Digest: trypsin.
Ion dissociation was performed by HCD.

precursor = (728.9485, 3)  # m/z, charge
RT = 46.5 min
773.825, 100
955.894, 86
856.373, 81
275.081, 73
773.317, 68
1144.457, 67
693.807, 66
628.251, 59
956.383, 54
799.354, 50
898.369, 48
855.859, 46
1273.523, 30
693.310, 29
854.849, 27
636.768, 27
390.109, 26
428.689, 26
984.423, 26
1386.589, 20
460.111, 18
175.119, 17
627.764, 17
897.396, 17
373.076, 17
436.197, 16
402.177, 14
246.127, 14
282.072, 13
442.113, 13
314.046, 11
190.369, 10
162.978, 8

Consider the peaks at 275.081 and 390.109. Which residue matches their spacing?
Difference 115.028, in line with aspartate (D) (residue mass 115.027).

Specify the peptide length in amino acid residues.
The peptide is 17 residues long.

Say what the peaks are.
175.119 (y1), 275.081 (b2), 373.076 (b3-NH3), 390.109 (b3), 428.689 (y7++), 436.197 (y3), 460.111 (b4-NH3), 627.764 (y10-H2O++), 628.251 (y10-NH3++), 636.768 (y10++), 693.310 (y11++), 773.317 (y12++), 773.825 (y12++ isotope), 799.354 (y6), 854.849 (y13++), 856.373 (y7), 898.369 (y14++), 955.894 (y15++), 984.423 (y8), 1144.457 (y9)

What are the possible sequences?
NC(cam)DSYC(cam)LQC(cam)QGPHEC(cam)TR
Certainty: 0.99
Alternative assignments: nothing close

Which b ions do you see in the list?
b2 and b3.

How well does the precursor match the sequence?
The calculated m/z comes out at 728.9487, for an error of -0.2 ppm.

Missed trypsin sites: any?
None.

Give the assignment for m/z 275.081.
m/z 275.081 is labelled b2, which refers to the first 2 residues (NC), charge 1+.